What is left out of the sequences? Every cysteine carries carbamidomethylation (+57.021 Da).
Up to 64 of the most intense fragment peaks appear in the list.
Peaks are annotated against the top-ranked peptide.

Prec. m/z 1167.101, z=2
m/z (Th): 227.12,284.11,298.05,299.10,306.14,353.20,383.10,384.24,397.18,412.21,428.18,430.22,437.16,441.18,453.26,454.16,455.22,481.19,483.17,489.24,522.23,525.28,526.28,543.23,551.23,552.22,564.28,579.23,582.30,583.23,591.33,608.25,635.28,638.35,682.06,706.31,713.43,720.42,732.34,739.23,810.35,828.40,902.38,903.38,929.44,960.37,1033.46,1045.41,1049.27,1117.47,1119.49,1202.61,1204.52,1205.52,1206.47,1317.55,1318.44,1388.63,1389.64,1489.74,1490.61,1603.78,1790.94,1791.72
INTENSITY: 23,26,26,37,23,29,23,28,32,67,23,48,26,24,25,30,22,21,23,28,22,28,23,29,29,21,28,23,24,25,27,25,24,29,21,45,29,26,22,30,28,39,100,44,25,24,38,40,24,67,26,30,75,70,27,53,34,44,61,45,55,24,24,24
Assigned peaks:
mz,ion
306.14,y2+ +MR
564.28,y4+ +EE
635.28,y5+ +A
706.31,y6+ +A
902.38,y8+ +PV
1117.47,y10+ +SQ
1204.52,y11+ +S
1317.55,y12+ +L
1388.63,y13+ +A
1489.74,y14+ +T
1790.94,y17+ +TSL
430.22,b5+
543.23,b6+ +L
299.10,b4-H2O+
412.21,b5-H2O+
525.28,b6-H2O+
713.43,b8-H2O+
903.38,y8+ isotope
1205.52,y11+ isotope
1318.44,y12+ isotope
Likeliest peptide: SAASILTSLTALSSQPVAAEEMR
Confidence: 0.99
PTMs: none
Molecular formula: C98H169N27O36S
Calculated monoisotopic mass: 2332.1944 Da
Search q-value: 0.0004
Organism: Trichodesmium erythraeum
Stretches of unproven order: S1-I5, T7-L9, S14-Q15, P16-V17, M22-R23

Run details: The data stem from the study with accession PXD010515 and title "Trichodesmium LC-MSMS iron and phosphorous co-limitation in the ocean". The sample originates from Trichodesmium erythraeum IMS101. Recorded for this sample: strain: IMS101. Proteolytic enzyme: trypsin. Recorded on Orbitrap Fusion. Fragments were measured at unit resolution, so match them within 0.5 m/z.